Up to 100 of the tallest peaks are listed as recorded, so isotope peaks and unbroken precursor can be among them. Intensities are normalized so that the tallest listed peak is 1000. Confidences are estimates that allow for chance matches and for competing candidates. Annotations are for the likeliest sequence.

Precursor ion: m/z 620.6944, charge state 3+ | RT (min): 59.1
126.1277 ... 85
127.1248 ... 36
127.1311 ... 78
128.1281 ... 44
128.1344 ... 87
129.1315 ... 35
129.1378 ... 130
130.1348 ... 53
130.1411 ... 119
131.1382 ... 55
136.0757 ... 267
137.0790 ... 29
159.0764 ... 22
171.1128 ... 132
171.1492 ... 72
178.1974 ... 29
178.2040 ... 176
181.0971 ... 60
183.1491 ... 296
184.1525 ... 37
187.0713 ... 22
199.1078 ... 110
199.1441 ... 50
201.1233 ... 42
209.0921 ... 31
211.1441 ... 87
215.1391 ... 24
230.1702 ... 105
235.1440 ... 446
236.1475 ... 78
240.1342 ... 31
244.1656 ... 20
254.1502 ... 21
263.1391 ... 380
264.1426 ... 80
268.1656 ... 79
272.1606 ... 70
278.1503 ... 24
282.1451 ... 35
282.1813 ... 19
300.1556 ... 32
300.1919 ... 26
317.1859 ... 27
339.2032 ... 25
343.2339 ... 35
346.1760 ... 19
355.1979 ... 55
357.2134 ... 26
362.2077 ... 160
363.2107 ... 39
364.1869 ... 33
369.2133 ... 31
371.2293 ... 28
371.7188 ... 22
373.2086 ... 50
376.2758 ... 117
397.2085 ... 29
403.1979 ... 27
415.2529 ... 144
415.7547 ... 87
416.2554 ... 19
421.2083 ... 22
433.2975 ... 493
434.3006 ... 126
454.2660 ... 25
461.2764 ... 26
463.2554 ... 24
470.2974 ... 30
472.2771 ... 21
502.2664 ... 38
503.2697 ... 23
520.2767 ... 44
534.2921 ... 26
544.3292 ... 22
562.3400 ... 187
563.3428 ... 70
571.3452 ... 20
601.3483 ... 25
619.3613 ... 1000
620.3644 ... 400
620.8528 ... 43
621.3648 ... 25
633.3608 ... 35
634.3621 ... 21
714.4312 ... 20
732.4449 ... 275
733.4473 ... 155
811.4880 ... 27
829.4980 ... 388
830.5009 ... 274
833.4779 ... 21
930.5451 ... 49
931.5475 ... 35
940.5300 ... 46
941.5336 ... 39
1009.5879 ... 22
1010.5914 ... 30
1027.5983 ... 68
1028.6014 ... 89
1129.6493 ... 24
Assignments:
376.2758 y1
433.2975 y2
562.3400 y3
732.4449 y5
829.4980 y6
415.2529 y6^2+
1027.5983 y8
263.1391 b2
362.2077 b3
461.2764 b4
833.4779 b8
544.3292 y3-H2O
601.3483 y4-H2O
811.4880 y6-H2O
1009.5879 y8-H2O
235.1440 a2
159.0764 internal TG
171.1128 internal GI
171.1492 internal VV-CO
181.0971 internal TP-H2O
183.1491 internal PL-CO
187.0713 internal GE
199.1078 internal TP
199.1441 internal VV
201.1233 internal VT
211.1441 internal PL
215.1391 internal IT
254.1502 internal TGI-H2O
268.1656 internal PLG
272.1606 internal TGI
282.1451 internal TPT-H2O
282.1813 internal VVT-H2O
300.1556 internal TPT
300.1919 internal VVT
357.2134 internal VVTG
369.2133 internal GITP
371.2293 internal VTGI
373.2086 internal TGIT
397.2085 internal TPTP
136.0757 imm(Y)
230.1702 tag ion
126.1277 reporter
127.1248 reporter
127.1311 reporter
128.1281 reporter
128.1344 reporter
129.1315 reporter
129.1378 reporter
130.1348 reporter
130.1411 reporter
131.1382 reporter
137.0790 imm(Y) isotope
184.1525 internal PL-CO isotope
236.1475 a2 isotope
264.1426 b2 isotope
363.2107 b3 isotope
415.7547 y6^2+ isotope
416.2554 y6^2+ 2nd isotope
434.3006 y2 isotope
563.3428 y3 isotope
733.4473 y5 isotope
830.5009 y6 isotope
Proposed peptide: YVVVTGITPTPLGEGK[+229.1629]
Assignment confidence: 0.99
Mods: a TMT 6/10/11-plex tag on K16 | Chemical formula: C83[13C]4H143N18[15N]O25 | Monoisotopic mass: 1859.0607 Da | Matched intensity: 70% | Bond coverage: 9 of 15 | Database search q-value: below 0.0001 | From protein: C-1-tetrahydrofolate synthase, cytoplasmic (Mthfd1, Q922D8) | Residues whose order the peaks leave open: Y1-V2, T5-T8, P9-T10, L12-G13

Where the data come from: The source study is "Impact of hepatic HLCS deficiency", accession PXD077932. Species of origin: Mus musculus. The peptides result from digestion with trypsin. Mass spectrometer: Orbitrap Fusion Lumos. Fragmentation method: HCD.